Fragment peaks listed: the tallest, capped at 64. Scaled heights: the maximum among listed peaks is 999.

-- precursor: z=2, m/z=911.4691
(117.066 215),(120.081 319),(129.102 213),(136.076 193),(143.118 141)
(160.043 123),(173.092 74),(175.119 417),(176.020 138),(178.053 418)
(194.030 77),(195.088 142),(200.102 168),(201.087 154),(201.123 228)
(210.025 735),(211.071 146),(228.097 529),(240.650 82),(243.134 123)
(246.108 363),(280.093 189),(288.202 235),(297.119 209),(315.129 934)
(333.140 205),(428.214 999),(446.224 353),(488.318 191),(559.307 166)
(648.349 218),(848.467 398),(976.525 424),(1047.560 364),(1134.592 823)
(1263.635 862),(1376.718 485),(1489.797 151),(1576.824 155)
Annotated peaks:
175.119: y1 +R
288.202: y2 +L
488.318: y4 +SI
648.349: y5 +C[+57.0215]
848.467: y7 +SL
976.525: y8 +Q
1047.560: y9 +A
1134.592: y10 +S
1263.635: y11 +E
1376.718: y12 +L
1489.797: y13 +L
1576.824: y14 +S
246.108: b2 +[+57.0215]-ST
333.140: b3 +S
446.224: b4 +L
559.307: b5 +L
228.097: b2-H2O
315.129: b3-H2O
428.214: b4-H2O
117.066: a1
200.102: int. AQ
201.123: int. SL
243.134: int. LE
Best candidate: [+57.0215]-STSLLESAQSLC[+57.0215]SILR
Reliability: fair

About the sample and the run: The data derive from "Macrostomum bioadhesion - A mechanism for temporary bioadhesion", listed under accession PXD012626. Organism: Macrostomum lignano. Sample conditions: strain: DV1; material: adhesive footprints. Proteolytic enzyme: trypsin. Spectra were acquired by HCD fragmentation; the instrument was Q Exactive.